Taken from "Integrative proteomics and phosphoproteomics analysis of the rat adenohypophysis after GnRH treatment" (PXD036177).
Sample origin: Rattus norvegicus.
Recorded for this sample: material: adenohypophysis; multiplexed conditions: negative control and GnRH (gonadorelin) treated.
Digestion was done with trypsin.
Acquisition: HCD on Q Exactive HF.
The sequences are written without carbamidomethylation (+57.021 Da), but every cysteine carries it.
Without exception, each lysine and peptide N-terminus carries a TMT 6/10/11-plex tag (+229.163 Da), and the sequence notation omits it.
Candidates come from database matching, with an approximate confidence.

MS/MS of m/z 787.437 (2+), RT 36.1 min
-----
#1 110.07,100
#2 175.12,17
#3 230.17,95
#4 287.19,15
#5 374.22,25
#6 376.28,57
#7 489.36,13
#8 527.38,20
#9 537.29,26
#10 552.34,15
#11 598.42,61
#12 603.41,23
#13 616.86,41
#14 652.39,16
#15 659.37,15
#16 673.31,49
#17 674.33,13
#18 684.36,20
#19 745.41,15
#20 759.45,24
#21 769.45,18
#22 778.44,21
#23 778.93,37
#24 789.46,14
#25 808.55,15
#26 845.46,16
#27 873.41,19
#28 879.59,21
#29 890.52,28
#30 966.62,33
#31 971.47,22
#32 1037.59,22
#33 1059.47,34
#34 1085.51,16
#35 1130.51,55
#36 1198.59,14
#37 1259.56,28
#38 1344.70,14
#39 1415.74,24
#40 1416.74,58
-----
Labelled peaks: 230.17 (cleaved tag), 287.19 (b1), 374.22 (b2), 376.28 (y1), 489.36 (y2), 537.29 (b3), 603.41 (y3), 684.36 (b4), 778.44 (precursor-H2O++), 778.93 (precursor-NH3++), 890.52 (y6), 971.47 (b7), 1037.59 (y7), 1085.51 (b8), 1198.59 (b9)
Rank 1: GSYFGTENLK (secure)
Modified residues: only the fixed ones
Calculated mass: 1572.8554 Da
Share of listed intensity explained: 37%
Measured neutral mass: 1572.859 Da
Residues whose order the peaks leave open: G5-E7
Probable second peptide in the scan: ALLAPLASHEAGEAEPGSQER/3 at m/z 788.08, with 175.12 (y1), 527.38 (b3), 598.42 (b4), 808.55 (b6), 873.41 (y8), 879.59 (b7), 966.62 (b8), 1059.47 (y10), 1130.51 (y11)